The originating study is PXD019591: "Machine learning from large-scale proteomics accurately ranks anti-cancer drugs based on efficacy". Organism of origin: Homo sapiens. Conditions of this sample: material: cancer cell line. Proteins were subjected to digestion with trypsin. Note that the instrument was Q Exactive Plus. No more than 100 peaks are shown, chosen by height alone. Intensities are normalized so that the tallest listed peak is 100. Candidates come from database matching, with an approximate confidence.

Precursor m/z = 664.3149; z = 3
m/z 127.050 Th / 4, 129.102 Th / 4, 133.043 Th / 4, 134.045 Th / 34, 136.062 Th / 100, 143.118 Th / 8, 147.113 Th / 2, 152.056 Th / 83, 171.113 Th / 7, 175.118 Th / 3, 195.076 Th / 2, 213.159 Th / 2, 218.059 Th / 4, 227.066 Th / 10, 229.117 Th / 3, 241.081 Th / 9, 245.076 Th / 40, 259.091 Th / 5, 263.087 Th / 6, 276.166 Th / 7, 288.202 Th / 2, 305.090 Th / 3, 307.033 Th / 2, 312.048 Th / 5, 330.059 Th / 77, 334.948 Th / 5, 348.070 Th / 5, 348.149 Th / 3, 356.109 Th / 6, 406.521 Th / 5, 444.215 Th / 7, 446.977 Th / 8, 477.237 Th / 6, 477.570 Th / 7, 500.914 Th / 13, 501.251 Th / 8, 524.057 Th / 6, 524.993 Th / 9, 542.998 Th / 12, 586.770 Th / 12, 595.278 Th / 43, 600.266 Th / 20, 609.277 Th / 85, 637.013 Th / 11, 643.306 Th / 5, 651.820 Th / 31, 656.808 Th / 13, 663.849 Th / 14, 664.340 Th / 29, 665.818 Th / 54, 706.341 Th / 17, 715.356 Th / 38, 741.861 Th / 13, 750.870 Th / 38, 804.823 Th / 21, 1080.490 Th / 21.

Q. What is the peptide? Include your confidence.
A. C(+57.02)GSGPVHISGQHLVAVEED
Confidence: 0.99

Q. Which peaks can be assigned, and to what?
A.
a(1)	133.043
y(1)	134.045
b(2)	218.059
y(2)-H2O	245.076
y(2)	263.087
b(3)	305.090
b(7)++	348.149
b(12)-H2O++	600.266
b(12)++	609.277
b(13)-H2O++	656.808
b(14)-H2O++	706.341
b(14)++	715.356
b(15)-H2O++	741.861
b(15)++	750.870
b(11)	1080.490

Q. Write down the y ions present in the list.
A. y1 and y2.

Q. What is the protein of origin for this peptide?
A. Nucleophosmin (NPM1, P06748), residues 104 to 122.

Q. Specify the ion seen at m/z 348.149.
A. m/z 348.149 is identified as b(7)++, representing the first 7 residues (CGSGPVH), charge 2+.